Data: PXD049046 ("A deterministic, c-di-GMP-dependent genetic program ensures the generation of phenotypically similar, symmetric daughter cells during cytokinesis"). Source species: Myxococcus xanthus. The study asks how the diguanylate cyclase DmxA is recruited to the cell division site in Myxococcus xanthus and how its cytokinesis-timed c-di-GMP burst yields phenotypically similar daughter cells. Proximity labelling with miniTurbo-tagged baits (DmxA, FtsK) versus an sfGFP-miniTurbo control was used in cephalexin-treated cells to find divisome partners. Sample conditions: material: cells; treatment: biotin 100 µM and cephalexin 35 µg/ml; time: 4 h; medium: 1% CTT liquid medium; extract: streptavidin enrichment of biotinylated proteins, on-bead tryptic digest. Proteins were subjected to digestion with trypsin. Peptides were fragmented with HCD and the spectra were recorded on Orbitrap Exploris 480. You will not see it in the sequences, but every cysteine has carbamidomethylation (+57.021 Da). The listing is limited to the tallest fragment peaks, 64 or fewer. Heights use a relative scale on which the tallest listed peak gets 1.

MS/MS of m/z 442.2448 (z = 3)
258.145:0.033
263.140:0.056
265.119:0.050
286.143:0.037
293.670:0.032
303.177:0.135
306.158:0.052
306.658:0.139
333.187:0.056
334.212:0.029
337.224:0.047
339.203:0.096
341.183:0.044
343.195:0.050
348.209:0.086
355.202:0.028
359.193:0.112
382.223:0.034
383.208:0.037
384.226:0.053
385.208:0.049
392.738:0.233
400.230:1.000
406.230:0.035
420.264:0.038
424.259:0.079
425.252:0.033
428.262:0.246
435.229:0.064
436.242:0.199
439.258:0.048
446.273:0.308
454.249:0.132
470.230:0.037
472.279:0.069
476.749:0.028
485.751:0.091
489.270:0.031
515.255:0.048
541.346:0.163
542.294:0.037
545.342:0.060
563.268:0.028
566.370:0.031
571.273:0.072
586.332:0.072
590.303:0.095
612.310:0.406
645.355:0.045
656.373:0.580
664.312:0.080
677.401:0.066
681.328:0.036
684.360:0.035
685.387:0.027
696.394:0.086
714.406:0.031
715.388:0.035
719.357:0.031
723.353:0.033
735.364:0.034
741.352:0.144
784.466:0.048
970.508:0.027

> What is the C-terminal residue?
The residue is arginine (R).

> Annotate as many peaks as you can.
303.177 (y3 +AGR), 400.230 (y4 +P), 515.255 (y5 +D), 612.310 (y6 +P), 306.658 (y6 2+), 741.352 (y7 +E), 435.229 (y8 2+ +K), 485.751 (y9 2+ +T), 542.294 (y10 2+ +I), 382.223 (y4-H2O), 383.208 (y4-NH3), 476.749 (y9-H2O 2+), 337.224 (b3-H2O), 439.258 (b4-NH3), 566.370 (b5-H2O), 696.394 (b6-NH3), 348.209 (b6-H2O 2+), 454.249 (b8-H2O 2+), 436.242 (precursor-H2O 3+), 258.145 (int KE), 341.183 (int TKE-H2O), 359.193 (int TKE), 472.279 (int ITKE)

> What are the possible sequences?
1) QLITKEPDPAGR	99%
Probable second peptide in the scan: VKDLPGVR (2+), giving 343.195 (b3), 428.262 (y4), 541.346 (y5), 656.373 (y6), 784.466 (y7)